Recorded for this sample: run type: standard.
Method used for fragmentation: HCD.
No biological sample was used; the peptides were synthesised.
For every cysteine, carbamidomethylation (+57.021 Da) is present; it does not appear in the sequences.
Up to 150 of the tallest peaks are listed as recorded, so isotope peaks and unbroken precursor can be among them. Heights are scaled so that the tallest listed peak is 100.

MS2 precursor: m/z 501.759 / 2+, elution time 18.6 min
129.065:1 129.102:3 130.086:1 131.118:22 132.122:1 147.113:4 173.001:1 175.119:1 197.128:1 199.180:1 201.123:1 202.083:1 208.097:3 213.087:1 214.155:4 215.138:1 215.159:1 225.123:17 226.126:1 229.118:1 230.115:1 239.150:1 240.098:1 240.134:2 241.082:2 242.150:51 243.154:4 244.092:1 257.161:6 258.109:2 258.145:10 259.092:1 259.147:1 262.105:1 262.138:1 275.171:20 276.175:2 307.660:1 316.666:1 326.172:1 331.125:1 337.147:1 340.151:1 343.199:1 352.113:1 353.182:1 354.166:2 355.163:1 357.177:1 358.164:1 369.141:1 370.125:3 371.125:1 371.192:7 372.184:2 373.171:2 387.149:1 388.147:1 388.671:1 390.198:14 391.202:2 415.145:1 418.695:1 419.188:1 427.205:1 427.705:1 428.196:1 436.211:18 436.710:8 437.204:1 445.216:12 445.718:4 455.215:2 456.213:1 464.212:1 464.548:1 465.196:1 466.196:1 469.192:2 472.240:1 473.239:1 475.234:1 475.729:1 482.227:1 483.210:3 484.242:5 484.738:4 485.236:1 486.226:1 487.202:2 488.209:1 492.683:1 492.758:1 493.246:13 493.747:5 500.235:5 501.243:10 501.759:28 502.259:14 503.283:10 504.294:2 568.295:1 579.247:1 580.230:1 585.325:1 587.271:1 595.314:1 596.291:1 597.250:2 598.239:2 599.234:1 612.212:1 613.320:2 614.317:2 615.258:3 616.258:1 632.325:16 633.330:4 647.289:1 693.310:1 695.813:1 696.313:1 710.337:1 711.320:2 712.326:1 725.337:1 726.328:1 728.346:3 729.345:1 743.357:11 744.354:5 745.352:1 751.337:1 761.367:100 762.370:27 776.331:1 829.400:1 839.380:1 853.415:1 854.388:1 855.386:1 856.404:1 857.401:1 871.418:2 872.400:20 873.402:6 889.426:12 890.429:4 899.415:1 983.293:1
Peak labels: 129.102: y1-18, 130.086: y1-17, 147.113: y1, 201.123: internal ID-28, 214.155: a2, 215.159: a2 13C, 225.123: b2-17, 226.126: b2-17 13C, 229.118: internal ID, 230.115: internal QE-28, 240.098: internal QE-18, 241.082: internal EE-18, 242.150: b2, 243.154: b2 13C, 244.092: internal DQ, 257.161: y2-18, 258.109: internal QE, 258.145: y2-17, 259.092: internal EE, 259.147: y2-17 13C, 275.171: y2, 276.175: y2 13C, 307.660: y5-18^2, 316.666: y5^2, 340.151: internal EID-18, 343.199: a3, 353.182: b3-18, 354.166: b3-17, 357.177: internal IDQ, 358.164: internal EID, 369.141: internal QEE-18, 371.192: b3, 372.184: y3-18, 373.171: y3-17, 387.149: internal QEE, 390.198: y3, 391.202: y3 13C, 436.211: y7-18^2, 436.710: y7-18^2 13C, 445.216: y7^2, 445.718: y7^2 13C, 482.227: b4-18, 483.210: b4-17, 487.202: internal EEID, 488.209: internal EEID 13C, 492.758: precursor-18^2, 493.246: precursor-17^2, 493.747: precursor-17^2 13C, 500.235: internal QEEI, 501.759: precursor^2, 502.259: precursor^2 13C, 585.325: a5, 595.314: b5-18, 596.291: b5-17, 613.320: b5, 614.317: y5-18, 632.325: y5, 633.330: y5 13C, 710.337: b6-18, 711.320: b6-17, 712.326: b6-17 13C, 728.346: b6, 729.345: b6 13C, 743.357: y6-18, 744.354: y6-18 13C, 745.352: y6-18 13C2, 761.367: y6, 762.370: y6 13C, 839.380: b7-17, 856.404: b7, 857.401: b7 13C, 871.418: y7-18, 872.400: y7-17, 873.402: y7-17 13C, 889.426: y7, 890.429: y7 13C
Candidate peptides:
1) LQEEIDQK (confident)
Modified residues: none | Intensity explained: 83% | Backbone bonds with an ion: 6 of 7 | Measured neutral mass: 1001.503 Da